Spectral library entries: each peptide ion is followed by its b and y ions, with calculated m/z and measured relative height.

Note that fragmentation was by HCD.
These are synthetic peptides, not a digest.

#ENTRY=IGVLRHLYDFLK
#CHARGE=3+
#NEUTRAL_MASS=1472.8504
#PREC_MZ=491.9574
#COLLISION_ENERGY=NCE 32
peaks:
147.113: 19 y1
171.113: 6 b2
260.197: 10 y2
270.181: 2 b3
338.716: 4 b6^2
395.258: 3 b7^2
399.723: 2 y6^2
407.265: 13 y3
468.253: 1 y7^2
476.790: 2 b8^2
522.292: 5 y4
534.303: 22 b9^2
539.366: 3 b5
546.303: 2 y8^2
602.846: 11 y9^2
607.838: 9 b10^2
652.380: 13 y10^2
664.380: 1 b11^2
676.425: 11 b6
680.890: 100 y11^2
685.356: 9 y5
789.509: 1 b7
798.440: 6 y6
935.499: 2 y7
1067.600: 3 b9
1091.600: 1 y8
1214.668: 7 b10
END

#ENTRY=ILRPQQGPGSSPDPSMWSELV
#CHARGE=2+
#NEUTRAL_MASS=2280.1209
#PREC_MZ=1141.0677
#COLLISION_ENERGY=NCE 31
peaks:
118.086: 8 y1
231.170: 13 y2
383.277: 43 b3
608.388: 12 b5
736.446: 19 b6
759.389: 11 b15^2
793.468: 19 b7
824.909: 12 b16^2
917.949: 13 b17^2
947.542: 7 b9
948.450: 15 y8
961.465: 14 b18^2
1034.574: 28 b10
1121.606: 48 b11
1160.529: 13 y10
1333.686: 100 b13
1517.771: 10 b15
1648.811: 22 b16
END

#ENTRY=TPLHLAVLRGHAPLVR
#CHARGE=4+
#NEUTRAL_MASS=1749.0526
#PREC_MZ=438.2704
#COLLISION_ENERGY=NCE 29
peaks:
175.119: 48 y1
199.108: 20 b2
242.666: 87 y4^2
274.187: 18 y2
278.184: 11 y5^2
387.271: 34 y3
399.240: 13 b11^3
434.610: 11 y12^3
453.275: 7 y8^2
480.297: 100 y13^3
484.324: 93 y4
509.817: 12 y9^2
517.991: 27 y14^3
550.342: 53 y15^3
559.351: 27 y10^2
562.335: 49 b5
594.870: 78 y11^2
598.357: 41 b11^2
633.875: 23 b12^2
651.412: 83 y12^2
719.941: 27 y13^2
749.442: 6 y7
END

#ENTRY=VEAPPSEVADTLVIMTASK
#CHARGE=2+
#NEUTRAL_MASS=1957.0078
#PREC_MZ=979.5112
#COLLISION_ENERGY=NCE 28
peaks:
147.113: 1 y1
229.118: 3 b2
234.145: 1 y2
300.155: 2 b3
305.182: 1 y3
397.208: 1 b4
406.230: 2 y4
494.261: 1 b5
537.270: 3 y5
581.293: 2 b6
650.354: 2 y6
710.336: 2 b7
749.423: 1 y7
781.411: 3 y15^2
809.404: 2 b8
829.937: 100 y16^2
862.507: 1 y8
865.456: 14 y17^2
880.441: 1 b9
963.554: 2 y9
1078.581: 2 y10
1149.618: 5 y11
1209.600: 1 b12
1248.687: 4 y12
1308.668: 1 b13
1377.729: 1 y13
1464.761: 1 y14
1561.814: 5 y15
1658.867: 1 y16
1729.904: 1 y17
END

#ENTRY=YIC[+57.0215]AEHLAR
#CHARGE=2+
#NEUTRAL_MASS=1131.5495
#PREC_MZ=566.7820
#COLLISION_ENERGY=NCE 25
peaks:
175.119: 12 y1
246.156: 6 y2
277.155: 22 b2
359.240: 5 y3
428.708: 74 y7^2
437.185: 11 b3
485.250: 23 y8^2
496.299: 16 y4
508.222: 3 b4
625.342: 11 y5
637.265: 1 b5
696.379: 29 y6
774.324: 2 b6
856.409: 100 y7
887.408: 2 b7
969.493: 3 y8
END